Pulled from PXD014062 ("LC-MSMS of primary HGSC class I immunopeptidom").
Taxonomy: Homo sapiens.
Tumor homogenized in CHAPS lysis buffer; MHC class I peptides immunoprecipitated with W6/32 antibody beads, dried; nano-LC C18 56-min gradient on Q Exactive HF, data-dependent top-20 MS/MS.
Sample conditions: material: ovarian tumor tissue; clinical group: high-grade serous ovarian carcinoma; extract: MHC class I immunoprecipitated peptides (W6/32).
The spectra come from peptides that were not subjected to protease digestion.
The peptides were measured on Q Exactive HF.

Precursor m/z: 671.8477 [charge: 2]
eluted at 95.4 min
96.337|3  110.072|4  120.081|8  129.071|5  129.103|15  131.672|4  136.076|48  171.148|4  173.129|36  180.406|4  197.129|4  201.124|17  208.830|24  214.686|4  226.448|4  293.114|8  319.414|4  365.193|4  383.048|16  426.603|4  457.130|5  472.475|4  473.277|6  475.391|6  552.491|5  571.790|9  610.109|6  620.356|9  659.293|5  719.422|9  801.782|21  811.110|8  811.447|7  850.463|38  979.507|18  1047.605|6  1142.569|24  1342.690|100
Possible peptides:
* SLYEMVSRVMK (99%)
Molecular formula: C58H99N15O17S2
Precursor error: +1.8 ppm
Intensity explained: 66%
Bonds covered: 5 of 10
Organism: Homo sapiens
Order taken from the database: S1-L2, S7-K11
What each peak is:
96.337|3(unknown)  110.072|4(unknown)  120.081|8(unknown)  129.071|5(unknown)  129.103|15(y1-H2O)  131.672|4(unknown)  136.076|48(Y immonium)  171.148|4(unknown)  173.129|36(a2)  180.406|4(unknown)  197.129|4(unknown)  201.124|17(b2)  208.830|24(unknown)  214.686|4(unknown)  226.448|4(unknown)  293.114|8(YE internal)  319.414|4(unknown)  365.193|4(unknown)  383.048|16(unknown)  426.603|4(unknown)  457.130|5(unknown)  472.475|4(unknown)  473.277|6(unknown)  475.391|6(unknown)  552.491|5(unknown)  571.790|9(y9++)  610.109|6(unknown)  620.356|9(y5)  659.293|5(unknown)  719.422|9(y6)  801.782|21(unknown)  811.110|8(unknown)  811.447|7(unknown)  850.463|38(y7)  979.507|18(y8)  1047.605|6(unknown)  1142.569|24(y9)  1342.690|100(precursor)